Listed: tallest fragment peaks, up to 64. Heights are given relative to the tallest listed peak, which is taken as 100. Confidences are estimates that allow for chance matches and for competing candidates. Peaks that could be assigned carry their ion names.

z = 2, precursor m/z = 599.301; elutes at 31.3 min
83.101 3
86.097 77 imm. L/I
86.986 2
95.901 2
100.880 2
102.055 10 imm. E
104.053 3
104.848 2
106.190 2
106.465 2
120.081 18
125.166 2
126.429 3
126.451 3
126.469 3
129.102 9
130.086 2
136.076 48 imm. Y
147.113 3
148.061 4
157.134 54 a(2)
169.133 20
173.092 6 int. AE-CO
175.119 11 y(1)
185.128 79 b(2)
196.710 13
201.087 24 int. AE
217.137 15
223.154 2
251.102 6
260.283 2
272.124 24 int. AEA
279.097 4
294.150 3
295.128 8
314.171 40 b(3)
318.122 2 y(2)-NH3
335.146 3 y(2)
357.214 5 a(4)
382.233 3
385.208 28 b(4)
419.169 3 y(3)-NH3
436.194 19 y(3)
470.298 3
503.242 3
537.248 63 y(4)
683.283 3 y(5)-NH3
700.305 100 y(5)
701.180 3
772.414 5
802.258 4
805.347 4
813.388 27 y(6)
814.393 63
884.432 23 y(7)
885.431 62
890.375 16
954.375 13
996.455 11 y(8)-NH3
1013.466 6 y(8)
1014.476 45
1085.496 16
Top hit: LAEALYTTC[+57.0215]R - confident
Modified residues: carbamidomethylation on C9 | Bond coverage: 8 of 9 | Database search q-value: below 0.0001 | From protein: Eukaryotic translation initiation factor 3 subunit A (TIF32, A0A8S8ZVP5) | Taxon: Sordaria macrospora | Neutral mass: 1196.587 Da | Order taken from the database: L1-A2

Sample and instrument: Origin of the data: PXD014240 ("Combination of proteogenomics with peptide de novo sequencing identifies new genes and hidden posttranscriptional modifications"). The origin of the sample is Sordaria macrospora. Digested with trypsin.